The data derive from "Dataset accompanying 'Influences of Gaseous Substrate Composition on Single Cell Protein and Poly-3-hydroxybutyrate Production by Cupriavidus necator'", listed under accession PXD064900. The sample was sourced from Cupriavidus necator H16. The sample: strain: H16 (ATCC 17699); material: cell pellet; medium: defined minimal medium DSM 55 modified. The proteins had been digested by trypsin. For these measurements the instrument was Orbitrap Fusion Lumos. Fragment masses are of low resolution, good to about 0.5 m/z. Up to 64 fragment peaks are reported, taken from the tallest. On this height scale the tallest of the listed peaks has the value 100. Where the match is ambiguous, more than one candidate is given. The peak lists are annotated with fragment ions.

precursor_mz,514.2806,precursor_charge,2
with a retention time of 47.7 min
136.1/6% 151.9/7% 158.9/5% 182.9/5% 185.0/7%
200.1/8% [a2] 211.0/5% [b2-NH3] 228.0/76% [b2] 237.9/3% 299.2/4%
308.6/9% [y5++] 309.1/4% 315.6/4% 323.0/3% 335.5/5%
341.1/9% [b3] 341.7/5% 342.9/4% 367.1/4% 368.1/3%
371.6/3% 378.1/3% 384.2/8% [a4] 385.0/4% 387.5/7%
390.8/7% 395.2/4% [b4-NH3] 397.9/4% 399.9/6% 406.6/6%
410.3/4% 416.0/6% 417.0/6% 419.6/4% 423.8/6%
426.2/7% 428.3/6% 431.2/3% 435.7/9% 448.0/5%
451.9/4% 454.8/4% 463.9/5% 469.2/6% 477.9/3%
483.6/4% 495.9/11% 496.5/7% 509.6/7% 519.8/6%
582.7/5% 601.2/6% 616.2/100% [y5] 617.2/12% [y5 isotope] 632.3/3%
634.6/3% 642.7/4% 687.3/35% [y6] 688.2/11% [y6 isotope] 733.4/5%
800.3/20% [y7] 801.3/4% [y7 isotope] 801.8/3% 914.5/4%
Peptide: LNIAPSEQR (prob. 99%)
Mods: none | Molecular formula: C43H74N14O15 | Monoisotopic mass: 1026.5458 Da | Intensity explained: 54% | Bonds covered: 3 of 8 | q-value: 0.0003 | Source protein: Insulinase family protein (H16_A0365, Q0KEQ5) | Stretches of unproven order: L1-N2, P5-R9